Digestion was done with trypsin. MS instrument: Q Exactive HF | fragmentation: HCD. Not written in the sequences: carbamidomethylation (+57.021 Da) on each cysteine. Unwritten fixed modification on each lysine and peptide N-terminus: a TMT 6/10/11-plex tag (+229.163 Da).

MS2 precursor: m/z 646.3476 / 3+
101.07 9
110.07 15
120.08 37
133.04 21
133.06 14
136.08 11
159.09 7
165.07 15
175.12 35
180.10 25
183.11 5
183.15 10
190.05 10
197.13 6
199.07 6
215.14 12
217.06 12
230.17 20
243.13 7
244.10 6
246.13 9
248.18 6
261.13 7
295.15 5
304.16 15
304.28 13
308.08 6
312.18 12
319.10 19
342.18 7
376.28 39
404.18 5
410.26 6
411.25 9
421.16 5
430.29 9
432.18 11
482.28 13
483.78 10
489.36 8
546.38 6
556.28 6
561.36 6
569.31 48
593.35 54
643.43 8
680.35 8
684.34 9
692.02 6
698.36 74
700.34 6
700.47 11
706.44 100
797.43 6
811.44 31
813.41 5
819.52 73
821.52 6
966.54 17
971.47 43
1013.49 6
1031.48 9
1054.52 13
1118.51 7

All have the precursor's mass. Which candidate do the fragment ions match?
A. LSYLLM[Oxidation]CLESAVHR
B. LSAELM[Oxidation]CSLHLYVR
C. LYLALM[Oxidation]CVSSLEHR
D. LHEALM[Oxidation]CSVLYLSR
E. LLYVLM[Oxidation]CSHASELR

LSYLLM[Oxidation]CLESAVHR, listed as A.

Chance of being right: 0.99
Fragment ions: 110.07 -> imm H, 133.04 -> imm C(cam), 136.08 -> imm Y, 175.12 -> y1, 215.14 -> internal LE-CO, 230.17 -> cleaved tag, 243.13 -> internal LE, 261.13 -> internal LM[Oxidation], 295.15 -> y2-NH3, 308.08 -> internal M[Oxidation]C, 312.18 -> y2, 411.25 -> y3, 421.16 -> internal LM[Oxidation]C, 430.29 -> b2, 482.28 -> y4, 569.31 -> y5, 593.35 -> b3, 680.35 -> y6-H2O, 698.36 -> y6, 706.44 -> b4, 811.44 -> y7, 819.52 -> b5, 971.47 -> y8, 1054.52 -> y9-CH4SO, 1118.51 -> y9